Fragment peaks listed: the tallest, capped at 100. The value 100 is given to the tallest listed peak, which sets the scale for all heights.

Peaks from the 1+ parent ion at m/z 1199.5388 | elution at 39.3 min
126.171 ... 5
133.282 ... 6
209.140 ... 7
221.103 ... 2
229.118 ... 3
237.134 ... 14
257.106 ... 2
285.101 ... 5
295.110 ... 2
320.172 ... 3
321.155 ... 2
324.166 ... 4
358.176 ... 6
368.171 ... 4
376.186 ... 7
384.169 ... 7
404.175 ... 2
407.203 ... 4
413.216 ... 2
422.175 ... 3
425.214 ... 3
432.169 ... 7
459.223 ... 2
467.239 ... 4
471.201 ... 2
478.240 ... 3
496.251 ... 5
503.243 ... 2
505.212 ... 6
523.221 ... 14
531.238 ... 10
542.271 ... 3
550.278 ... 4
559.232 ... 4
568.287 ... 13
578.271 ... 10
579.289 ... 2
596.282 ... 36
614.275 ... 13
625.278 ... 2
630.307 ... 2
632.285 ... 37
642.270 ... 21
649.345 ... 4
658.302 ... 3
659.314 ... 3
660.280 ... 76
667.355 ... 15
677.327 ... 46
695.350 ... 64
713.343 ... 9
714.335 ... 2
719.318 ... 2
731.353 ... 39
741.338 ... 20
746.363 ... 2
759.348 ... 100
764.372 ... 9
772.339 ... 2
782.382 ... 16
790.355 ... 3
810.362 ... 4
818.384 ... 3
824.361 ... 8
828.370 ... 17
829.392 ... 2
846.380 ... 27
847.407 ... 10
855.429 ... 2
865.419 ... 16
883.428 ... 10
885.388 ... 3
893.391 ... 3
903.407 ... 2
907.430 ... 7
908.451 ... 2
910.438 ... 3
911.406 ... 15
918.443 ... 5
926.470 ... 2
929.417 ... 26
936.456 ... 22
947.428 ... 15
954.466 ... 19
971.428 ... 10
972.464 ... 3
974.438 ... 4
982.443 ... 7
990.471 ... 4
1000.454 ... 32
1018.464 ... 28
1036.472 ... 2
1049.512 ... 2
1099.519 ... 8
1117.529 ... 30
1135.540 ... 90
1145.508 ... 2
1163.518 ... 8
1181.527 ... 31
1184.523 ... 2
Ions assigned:
- y6, 677.327
- y7 +M[Oxidation], 824.361
- y8 +F, 971.428
- b2 +EV, 229.118
- b3 +F, 376.186
- b4 +M[Oxidation], 523.221
- b5 +H, 660.280
- b6 +V, 759.348
- b7 +S, 846.380
- b8 +T, 947.428
- b9 +A, 1018.464
- y6-H2O, 659.314
- y8-CH4SO, 907.430
- b4-CH4SO, 459.223
- b5-CH4SO, 596.282
- b5-H2O, 642.270
- b6-CH4SO, 695.350
- b6-H2O, 741.338
- b7-CH4SO, 782.382
- b7-H2O, 828.370
- b8-CH4SO, 883.428
- b8-H2O, 929.417
- b9-CH4SO, 954.466
- b9-H2O, 1000.454
- a5, 632.285
- a6, 731.353
- a7, 818.384
- a9, 990.471
- parent-CH4SO, 1135.540
- parent-H2O, 1181.527
- internal HV-CO, 209.140
- internal HV, 237.134
- internal M[Oxidation]H-CO, 257.106
- internal M[Oxidation]H, 285.101
- internal FM[Oxidation], 295.110
- internal HVS, 324.166
- internal M[Oxidation]HV, 384.169
- internal HVST, 425.214
- internal FM[Oxidation]H, 432.169
- internal M[Oxidation]HVS, 471.201
- internal VFM[Oxidation]H, 531.238
Interpretation: EVFM[Oxidation]HVSTAY, probability 0.99
Elemental formula: C54H78N12O17S
Intensity explained: 73%
Taxon: Homo sapiens
Neutral mass: 1198.532 Da
Residues whose order the peaks leave open: E1-V2

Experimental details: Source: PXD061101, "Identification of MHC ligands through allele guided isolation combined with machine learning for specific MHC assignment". The specimen is from Homo sapiens. Experimental condition: strain: LP-1; material: cell line MHC class I immunopeptides; extract: 50% acetonitrile C18 elution. The analysis was done without digesting the sample with a protease. Spectra were acquired by HCD fragmentation; the instrument was Q Exactive.